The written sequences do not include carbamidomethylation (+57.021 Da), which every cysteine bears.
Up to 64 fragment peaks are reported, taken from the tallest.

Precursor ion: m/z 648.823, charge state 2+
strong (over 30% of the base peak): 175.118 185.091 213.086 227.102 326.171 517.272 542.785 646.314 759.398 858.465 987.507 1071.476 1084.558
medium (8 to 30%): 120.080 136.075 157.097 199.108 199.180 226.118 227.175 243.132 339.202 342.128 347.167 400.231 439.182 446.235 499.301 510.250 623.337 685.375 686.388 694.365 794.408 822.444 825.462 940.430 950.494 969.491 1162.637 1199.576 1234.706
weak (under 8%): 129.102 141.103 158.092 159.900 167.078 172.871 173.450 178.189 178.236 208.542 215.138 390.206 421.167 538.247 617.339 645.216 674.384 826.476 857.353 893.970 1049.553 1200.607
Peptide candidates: {"PDPEVLEAVGDR": "99%"}
Modified residues: none | Molecular formula: C55H89N15O21 | Calculated mass: 1295.6357 Da | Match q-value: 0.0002 | Organism: Homo sapiens | Precursor neutral mass: 1295.631 Da
Peak labels:
129.102  internal-VG-CO
157.097  internal-VG
158.092  y1-NH3
175.118  y1
185.091  a2
199.108  internal-PE-CO
213.086  b2
215.138  internal-LE-CO
227.102  internal-PE
243.132  internal-LE
326.171  internal-PEV
342.128  internal-DPE
347.167  y3
421.167  b4-H2O
439.182  b4
446.235  y4
517.272  y5
538.247  b5
542.785  y10++
646.314  y6
759.398  y7
858.465  y8
969.491  y9-H2O
987.507  y9
1084.558  y10
1199.576  y11

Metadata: Sample origin: Homo sapiens. Label-free quantitative proteomics of organelle (mitochondria)-enriched fractions of retinal pigment epithelium from human donor eyes, comparing donors without AMD (Minnesota Grading System stage 1) with donors with early AMD (stage 2). The aim is to find dysregulation of the RPE mitochondrial proteome during the transition from healthy aging to early AMD. The sample: material: retinal pigment epithelium, organelle-enriched fraction; clinical group: early AMD (Minnesota Grading System stage 2). enzyme=trypsin. Acquisition instrument: Orbitrap Fusion Lumos.